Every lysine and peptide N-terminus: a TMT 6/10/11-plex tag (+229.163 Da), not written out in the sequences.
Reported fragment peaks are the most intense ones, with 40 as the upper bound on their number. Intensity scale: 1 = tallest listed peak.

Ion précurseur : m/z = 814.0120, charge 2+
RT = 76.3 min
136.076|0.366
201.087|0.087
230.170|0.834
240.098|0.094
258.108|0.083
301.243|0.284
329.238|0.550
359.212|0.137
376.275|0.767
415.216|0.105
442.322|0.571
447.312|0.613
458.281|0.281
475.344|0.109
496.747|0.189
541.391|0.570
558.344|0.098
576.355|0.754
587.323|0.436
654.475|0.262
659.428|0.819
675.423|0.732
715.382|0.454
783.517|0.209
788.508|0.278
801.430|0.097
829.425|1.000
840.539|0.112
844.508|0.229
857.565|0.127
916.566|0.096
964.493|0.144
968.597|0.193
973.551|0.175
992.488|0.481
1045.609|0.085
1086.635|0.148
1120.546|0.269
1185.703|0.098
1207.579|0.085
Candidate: VIVIEGQPSVK
Confidence in the match: 0.99
Modified residues: only the fixed ones
Monoisotopic mass: 1626.0122 Da
Precursor mass error: -1.7 ppm
Bond coverage: 9 of 10
Taxon: Drosophila melanogaster
Neutral mass: 1626.009 Da
Residues the ladder does not order: P8-S9
Fragment matches: cleaved tag 230.170, a1+ 301.243, b1+ 329.238, y1+ 376.275, b2+ 442.322, y2+ 475.344, b3+ 541.391, b4+ 654.475, y4+ 659.428, b5+ 783.517, b6+ 840.539, y6+ 844.508, b7+ 968.597, y7+ 973.551, y8+ 1086.635, y9+ 1185.703

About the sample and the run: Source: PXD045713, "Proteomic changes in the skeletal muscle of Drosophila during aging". The sample was prepared from Drosophila melanogaster. Recorded for this sample: run type: fraction series; strain: w1118; material: thorax (skeletal muscle), male; mixed conditions: age 1 week and 8 weeks; fraction: 1. Digest: trypsin. Instrument: Orbitrap Fusion, HCD.